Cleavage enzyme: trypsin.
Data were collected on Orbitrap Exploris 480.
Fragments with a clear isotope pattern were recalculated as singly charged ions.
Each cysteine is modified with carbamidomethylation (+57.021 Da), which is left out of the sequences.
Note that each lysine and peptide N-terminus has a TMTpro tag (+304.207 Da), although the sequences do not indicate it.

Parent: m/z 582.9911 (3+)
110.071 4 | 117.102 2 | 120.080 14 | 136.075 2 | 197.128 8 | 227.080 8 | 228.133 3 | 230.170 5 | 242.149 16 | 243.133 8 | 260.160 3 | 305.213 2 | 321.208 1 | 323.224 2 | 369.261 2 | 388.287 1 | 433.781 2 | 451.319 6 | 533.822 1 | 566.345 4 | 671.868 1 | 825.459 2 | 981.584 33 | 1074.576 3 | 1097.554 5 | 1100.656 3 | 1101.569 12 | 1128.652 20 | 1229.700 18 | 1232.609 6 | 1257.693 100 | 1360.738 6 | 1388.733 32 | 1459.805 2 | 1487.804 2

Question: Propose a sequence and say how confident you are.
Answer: {"KEDFEMVQI": "very strong, 99%"}

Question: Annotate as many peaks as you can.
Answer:
- y2+, 260.160
- b1++, 369.261
- b2++, 433.781
- b3+, 981.584
- b4+, 1128.652
- b5+, 1257.693
- b6+, 1388.733
- b7+, 1487.804
- y2-H2O+, 242.149
- y2-NH3+, 243.133
- a4+, 1100.656
- a5+, 1229.700
- a6+, 1360.738
- a7+, 1459.805
- internal VQ, 228.133
- imm. F, 120.080
- intact tag, 305.213

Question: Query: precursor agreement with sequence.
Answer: Calc. m/z 582.9912, error -0.2 ppm.